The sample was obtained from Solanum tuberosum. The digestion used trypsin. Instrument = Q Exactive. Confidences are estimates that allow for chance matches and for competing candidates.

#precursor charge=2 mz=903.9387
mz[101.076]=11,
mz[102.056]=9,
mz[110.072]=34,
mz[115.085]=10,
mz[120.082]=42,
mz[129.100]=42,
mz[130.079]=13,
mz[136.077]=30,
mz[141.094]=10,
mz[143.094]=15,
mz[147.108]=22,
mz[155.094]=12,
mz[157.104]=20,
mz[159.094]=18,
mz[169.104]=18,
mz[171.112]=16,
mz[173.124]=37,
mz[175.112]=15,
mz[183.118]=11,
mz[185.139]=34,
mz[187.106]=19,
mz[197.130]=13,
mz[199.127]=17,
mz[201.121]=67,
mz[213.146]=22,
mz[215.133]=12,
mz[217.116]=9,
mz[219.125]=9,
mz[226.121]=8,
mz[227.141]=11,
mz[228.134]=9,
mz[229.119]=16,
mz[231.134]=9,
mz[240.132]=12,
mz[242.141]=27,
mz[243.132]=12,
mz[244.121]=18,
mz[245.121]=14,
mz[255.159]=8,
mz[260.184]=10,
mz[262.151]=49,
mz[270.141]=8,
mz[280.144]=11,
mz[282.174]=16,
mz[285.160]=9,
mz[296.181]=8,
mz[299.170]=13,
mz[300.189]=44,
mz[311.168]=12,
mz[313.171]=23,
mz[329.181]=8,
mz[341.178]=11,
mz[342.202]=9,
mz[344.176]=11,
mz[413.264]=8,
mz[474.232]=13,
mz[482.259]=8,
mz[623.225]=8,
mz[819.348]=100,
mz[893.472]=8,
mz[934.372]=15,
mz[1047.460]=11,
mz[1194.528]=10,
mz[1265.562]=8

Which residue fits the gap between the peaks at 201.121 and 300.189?
Delta = 99.068; match: valine (V) (residue mass 99.068).

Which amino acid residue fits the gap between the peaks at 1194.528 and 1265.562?
The gap is 71.034, which matches alanine (A), residue mass 71.037.

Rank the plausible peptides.
SIVIEAFLDPVC[Methylthio]PDSR, probability 0.99

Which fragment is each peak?
102.06 Imm-E; 120.08 Imm-F; 201.12 b2; 245.12 y2-NH3; 262.15 y2; 300.19 b3; 342.20 internal VIE; 474.23 y4; 623.23 y5; 819.35 y7; 934.37 y8; 1047.46 y9; 1194.53 y10; 1265.56 y11

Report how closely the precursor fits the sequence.
The deviation from the calculated m/z of 903.9419 is -3.5 ppm.

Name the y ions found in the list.
y2, y4, y5, y7, y8, y9, y10 and y11.

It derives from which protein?
Thioredoxin-like fold domain-containing protein (KY290_009899, A0ABQ7VW85), residues 39 to 54 (not unique: other genes encoding it, 1).